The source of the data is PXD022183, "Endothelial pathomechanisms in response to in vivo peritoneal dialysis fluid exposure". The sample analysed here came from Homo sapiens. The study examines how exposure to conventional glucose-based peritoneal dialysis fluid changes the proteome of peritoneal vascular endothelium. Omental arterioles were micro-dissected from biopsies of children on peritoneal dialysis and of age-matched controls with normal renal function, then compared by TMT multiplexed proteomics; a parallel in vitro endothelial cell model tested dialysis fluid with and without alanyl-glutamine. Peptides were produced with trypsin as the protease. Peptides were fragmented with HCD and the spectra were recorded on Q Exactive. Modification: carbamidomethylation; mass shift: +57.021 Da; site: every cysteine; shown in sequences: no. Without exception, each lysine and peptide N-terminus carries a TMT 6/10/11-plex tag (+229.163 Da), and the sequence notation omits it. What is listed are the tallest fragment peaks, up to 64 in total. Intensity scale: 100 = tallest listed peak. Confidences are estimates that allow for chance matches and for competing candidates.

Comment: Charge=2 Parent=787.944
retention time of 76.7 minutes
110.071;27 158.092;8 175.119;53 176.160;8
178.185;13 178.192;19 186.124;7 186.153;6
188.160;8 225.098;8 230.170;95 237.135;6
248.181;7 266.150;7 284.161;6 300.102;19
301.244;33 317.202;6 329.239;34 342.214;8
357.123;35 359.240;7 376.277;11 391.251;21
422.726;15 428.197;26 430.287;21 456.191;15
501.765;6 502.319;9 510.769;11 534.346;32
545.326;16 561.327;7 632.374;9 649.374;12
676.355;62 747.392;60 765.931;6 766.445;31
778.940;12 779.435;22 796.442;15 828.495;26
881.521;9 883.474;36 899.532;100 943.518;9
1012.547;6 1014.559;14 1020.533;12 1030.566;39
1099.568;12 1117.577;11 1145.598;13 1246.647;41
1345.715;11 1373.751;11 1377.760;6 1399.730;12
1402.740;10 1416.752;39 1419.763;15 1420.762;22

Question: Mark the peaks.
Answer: y(1) +R = 175.119, y(3) +AL = 359.240, y(6) +SSV = 632.374, y(8) +PV = 828.495, y(9) +A = 899.532, y(10) +D = 1014.559, y(11) +M = 1145.598, y(12) +T = 1246.647, b(1) +V = 329.239, b(2) +T = 430.287, b(3) +M = 561.327, b(4) +D = 676.355, b(5) +A = 747.392, b(7) +PV = 943.518, b(9) +SS = 1117.577, y(1)-NH3 = 158.092, y(3)-NH3 = 342.214, y(9)-H2O = 881.521, b(9)-H2O = 1099.568, a(1) = 301.244, precursor-H2O^2 = 778.940, precursor-NH3^2 = 779.435, int PVS-H2O = 266.150, int PVS = 284.161, intact tag = 230.170

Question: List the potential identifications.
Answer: {"VTMDAPVSSVALR": "99%"}

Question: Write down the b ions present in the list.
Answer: b1, b2, b3, b4, b5, b7 and b9.

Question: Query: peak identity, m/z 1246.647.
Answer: You are looking at y(12) at m/z 1246.647, which corresponds to the last 12 residues (TMDAPVSSVALR), charge 1+.

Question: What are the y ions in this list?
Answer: y1, y3, y6, y8, y9, y10, y11 and y12.

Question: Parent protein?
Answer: Regucalcin (RGN, Q15493), residues 52 to 64.